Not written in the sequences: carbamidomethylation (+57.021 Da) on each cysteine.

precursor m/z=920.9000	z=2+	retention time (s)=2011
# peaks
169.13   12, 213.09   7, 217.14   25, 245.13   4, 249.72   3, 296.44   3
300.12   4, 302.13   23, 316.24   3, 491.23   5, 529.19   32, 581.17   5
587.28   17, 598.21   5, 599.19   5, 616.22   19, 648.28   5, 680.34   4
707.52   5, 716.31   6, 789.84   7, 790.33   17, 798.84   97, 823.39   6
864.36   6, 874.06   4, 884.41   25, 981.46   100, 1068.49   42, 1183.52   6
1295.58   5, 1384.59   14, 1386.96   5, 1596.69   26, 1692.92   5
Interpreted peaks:
302.13 → y(3) +PGE
587.28 → y(5) +RE
716.31 → y(6) +E
884.41 → y(8) +PA
981.46 → y(9) +P
491.23 → y(9)++
1068.49 → y(10) +S
1183.52 → y(11) +D
1384.59 → y(13) +SN
798.84 → y(15)++ +PD
864.36 → y(16)++ +M
245.13 → b(2) +IM
789.84 → y(15)-H2O++
790.33 → y(15)-NH3++
217.14 → a(2)
213.09 → internal PD
300.12 → internal PDS
529.19 → internal PDSND
616.22 → internal PDSNDS
Shortlist:
- IMPDSNDSPPAEREPGE 99%
Modifications: none; Theoretical neutral mass: 1839.7945 Da; Bond coverage: 10 of 16; Protein: Spindlin-1 (SPIN1, Q9Y657); Organism: Homo sapiens; Neutral mass: 1839.785 Da

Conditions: Species: Homo sapiens. Method used for fragmentation: HCD.